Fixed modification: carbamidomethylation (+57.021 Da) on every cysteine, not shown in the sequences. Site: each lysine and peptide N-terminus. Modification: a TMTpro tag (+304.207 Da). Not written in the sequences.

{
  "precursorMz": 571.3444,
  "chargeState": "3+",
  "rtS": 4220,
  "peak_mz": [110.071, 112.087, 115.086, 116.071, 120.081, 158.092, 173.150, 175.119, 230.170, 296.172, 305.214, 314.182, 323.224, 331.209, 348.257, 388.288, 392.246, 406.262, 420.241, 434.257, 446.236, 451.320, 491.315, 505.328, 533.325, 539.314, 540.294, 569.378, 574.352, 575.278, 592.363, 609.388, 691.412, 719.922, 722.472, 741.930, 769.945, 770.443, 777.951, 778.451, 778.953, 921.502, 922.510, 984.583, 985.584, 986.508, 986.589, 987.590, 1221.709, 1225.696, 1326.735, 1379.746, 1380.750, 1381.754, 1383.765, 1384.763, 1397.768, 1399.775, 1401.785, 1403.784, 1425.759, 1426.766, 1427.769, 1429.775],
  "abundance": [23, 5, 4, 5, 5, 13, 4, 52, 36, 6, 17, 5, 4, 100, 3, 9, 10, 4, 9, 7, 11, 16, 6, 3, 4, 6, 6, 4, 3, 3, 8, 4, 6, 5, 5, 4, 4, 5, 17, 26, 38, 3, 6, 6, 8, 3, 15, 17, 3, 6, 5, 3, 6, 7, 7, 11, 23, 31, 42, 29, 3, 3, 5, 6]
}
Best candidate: SVTLKEDGVR
Confidence: almost certain
Alternatives: none close
Modifications: only the fixed ones | Calculated monoisotopic mass: 1711.0125 Da | Precursor mass error: -0.7 ppm | Cleavages seen: 8 of 9 | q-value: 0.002 | Observed mass: 1711.011 Da | Termini: one end was not made by the enzyme
Fragment annotation: y(3) at 331.209, y(1) at 175.119, intact tag at 305.214, y(1)-NH3 at 158.092, y(4) at 446.236, b(1) at 392.246, b(3) at 592.363, b(2) at 491.315, b(7)++ at 691.412, b(8)++ at 719.922, imm R-NH3 at 112.087, y(3)-NH3 at 314.182, b(5)++ at 569.378, y(5) at 575.278, y(8) at 1221.709, b(3)-H2O at 574.352

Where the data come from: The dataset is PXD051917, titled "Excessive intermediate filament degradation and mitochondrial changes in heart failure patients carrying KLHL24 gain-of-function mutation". The sample was sourced from Homo sapiens. Digest: trypsin. Tandem mass spectra were obtained on Orbitrap Exploris 480 by means of HCD fragmentation.